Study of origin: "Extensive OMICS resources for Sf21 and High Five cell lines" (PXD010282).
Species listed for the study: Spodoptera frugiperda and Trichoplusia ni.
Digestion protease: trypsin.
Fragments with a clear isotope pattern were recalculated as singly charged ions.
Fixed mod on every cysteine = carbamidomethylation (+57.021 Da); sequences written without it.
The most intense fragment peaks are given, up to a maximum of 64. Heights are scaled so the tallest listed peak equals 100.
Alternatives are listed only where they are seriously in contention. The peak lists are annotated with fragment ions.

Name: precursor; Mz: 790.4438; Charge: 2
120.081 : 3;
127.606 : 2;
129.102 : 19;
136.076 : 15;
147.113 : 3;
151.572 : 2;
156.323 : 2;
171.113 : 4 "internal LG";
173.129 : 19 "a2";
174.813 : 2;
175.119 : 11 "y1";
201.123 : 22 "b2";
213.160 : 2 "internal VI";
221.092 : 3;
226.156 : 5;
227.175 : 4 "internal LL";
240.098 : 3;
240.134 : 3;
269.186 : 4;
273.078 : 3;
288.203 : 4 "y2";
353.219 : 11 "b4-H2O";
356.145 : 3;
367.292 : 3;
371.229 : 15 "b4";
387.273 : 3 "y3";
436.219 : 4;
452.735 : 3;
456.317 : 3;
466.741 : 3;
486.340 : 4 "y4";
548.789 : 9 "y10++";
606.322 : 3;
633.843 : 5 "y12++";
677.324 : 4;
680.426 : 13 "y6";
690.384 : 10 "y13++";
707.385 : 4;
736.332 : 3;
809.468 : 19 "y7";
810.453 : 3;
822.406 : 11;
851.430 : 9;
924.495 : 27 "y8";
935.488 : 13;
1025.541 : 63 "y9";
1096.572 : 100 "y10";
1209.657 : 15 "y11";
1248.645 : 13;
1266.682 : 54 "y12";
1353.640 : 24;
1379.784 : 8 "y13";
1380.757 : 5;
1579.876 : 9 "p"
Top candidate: SLLGLATDEGHVVIR
Chance of being right: 99%
Modified residues: none; Elemental formula: C69H118N20O22; Theoretical neutral mass: 1578.8730 Da; Precursor mass error: +0.1 ppm; Intensity explained: 70%; Protein match: Uncharacterized protein LOC113505338 (LOC113505338, A0A7E5WSI6); Protein positions: 172-186; Precursor neutral mass: 1578.873 Da